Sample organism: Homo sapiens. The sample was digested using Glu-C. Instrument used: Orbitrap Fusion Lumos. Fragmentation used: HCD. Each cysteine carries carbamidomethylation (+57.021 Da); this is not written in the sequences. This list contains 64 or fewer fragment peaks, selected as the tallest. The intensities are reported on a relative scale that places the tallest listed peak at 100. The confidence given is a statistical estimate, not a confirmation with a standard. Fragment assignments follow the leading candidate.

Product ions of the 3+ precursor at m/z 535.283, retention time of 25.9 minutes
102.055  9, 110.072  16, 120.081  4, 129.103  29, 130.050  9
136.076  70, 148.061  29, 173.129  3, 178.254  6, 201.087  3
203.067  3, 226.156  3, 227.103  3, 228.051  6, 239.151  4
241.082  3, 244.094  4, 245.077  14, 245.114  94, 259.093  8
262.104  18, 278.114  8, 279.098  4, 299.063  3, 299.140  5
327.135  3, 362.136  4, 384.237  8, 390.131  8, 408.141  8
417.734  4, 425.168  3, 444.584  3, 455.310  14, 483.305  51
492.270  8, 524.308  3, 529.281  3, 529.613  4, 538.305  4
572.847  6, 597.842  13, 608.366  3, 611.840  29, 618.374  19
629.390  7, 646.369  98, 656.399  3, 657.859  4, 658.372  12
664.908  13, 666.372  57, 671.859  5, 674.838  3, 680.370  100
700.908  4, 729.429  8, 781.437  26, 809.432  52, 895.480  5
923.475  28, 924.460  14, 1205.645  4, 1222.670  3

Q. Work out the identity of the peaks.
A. 102.055 = imm. E, 110.072 = imm. H, 120.081 = b2-NH3^2, 130.050 = y1-H2O, 136.076 = imm. Y, 148.061 = y1, 227.103 = y2-H2O, 239.151 = b2-NH3, 245.114 = y2, 417.734 = b7^2, 529.281 = prec-H2O^3, 529.613 = prec-NH3^3, 538.305 = b9^2, 611.840 = b10^2, 671.859 = b11-NH3^2, 674.838 = y11^2, 680.370 = b11^2, 1205.645 = b10-NH3, 1222.670 = b10

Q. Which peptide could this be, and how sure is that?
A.
#1 VRTGTYRQLFHPE - secure, 99%